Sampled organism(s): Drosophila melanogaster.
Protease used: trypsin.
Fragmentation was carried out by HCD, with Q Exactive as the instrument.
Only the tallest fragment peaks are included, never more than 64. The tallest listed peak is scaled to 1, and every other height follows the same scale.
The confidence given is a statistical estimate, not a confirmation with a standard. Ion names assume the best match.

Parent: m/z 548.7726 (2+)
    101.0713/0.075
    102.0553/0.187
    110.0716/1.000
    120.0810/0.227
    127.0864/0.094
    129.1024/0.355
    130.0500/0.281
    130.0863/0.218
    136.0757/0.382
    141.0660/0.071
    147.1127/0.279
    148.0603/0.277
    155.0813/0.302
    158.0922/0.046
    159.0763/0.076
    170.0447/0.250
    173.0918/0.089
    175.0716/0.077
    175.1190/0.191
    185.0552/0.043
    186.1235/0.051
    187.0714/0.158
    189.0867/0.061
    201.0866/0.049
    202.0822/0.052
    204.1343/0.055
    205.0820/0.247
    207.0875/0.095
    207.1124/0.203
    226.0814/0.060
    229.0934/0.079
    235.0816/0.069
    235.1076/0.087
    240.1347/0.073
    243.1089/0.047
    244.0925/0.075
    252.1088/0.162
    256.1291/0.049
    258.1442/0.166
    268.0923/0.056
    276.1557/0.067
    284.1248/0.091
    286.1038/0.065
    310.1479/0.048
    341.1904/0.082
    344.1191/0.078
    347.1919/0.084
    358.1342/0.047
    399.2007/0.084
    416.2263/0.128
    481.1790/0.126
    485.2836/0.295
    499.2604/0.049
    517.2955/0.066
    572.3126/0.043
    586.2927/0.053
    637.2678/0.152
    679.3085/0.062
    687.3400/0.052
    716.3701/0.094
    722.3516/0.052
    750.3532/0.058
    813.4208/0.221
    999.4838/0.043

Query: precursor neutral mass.
Multiplying (m/z − 1.00728) by 2 gives a neutral mass of 1095.531 Da.

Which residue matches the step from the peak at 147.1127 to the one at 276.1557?
gap=129.0430; residue=glutamate (E); residue mass=129.0426

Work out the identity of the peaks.
102.0553 immonium E, 110.0716 immonium H, 129.1024 y1-H2O, 130.0863 y1-NH3, 147.1127 y1, 235.0816 b2-NH3, 252.1088 b2, 258.1442 y2-H2O, 276.1557 y2, 344.1191 internal NND, 347.1919 y3, 481.1790 b4, 517.2955 y5, 637.2678 b6, 750.3532 b7

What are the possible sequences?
{"HNNDVGLAEK": "near certain"}